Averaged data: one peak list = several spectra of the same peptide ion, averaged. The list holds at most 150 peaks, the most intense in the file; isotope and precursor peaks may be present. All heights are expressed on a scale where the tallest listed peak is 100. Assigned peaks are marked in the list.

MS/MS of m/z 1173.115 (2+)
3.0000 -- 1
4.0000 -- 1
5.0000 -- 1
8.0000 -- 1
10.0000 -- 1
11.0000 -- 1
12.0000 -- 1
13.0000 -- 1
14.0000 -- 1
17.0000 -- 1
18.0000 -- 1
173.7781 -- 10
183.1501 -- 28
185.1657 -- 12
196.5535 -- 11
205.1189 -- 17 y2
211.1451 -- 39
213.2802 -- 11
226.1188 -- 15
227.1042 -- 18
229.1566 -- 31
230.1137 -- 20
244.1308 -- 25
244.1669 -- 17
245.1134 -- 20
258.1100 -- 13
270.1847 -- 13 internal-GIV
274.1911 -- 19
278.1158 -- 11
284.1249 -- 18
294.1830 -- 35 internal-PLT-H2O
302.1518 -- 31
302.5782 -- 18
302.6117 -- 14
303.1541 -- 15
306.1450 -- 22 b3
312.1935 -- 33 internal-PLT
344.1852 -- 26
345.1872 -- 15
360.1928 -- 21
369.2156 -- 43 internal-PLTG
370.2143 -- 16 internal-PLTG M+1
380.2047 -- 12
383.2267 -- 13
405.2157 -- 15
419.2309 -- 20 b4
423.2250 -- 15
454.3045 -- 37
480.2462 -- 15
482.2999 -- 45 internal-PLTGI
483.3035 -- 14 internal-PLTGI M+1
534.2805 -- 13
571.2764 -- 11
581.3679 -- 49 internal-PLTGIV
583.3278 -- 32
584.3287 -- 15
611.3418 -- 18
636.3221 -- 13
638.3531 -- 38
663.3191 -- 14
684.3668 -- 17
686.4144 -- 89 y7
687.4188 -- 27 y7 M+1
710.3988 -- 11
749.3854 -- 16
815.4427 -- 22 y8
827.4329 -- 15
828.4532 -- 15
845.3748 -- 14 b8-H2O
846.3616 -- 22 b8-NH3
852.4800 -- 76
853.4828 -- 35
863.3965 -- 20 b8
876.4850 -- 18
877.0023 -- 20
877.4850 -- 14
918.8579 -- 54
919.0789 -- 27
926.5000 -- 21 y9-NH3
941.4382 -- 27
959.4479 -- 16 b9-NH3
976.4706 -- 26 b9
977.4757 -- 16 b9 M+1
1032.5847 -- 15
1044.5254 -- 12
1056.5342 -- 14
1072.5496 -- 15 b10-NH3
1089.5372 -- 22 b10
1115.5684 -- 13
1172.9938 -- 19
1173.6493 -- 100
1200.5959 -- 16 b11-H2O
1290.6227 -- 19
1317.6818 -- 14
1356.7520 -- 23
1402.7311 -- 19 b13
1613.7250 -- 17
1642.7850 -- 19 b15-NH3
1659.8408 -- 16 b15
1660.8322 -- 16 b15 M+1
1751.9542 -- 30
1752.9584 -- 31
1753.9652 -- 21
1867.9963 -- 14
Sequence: GFTLNSNEILEALQEPLTGIVS
Assignment confidence: 90%
Molecular formula: C104H169N25O36 | Explained intensity: 33% | Cleavages seen: 9 of 21 | Protein: Cell shape-determining protein MreB (mreB, P0A9X4)

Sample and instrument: This one is from Escherichia coli. Precursor fragmentation: HCD.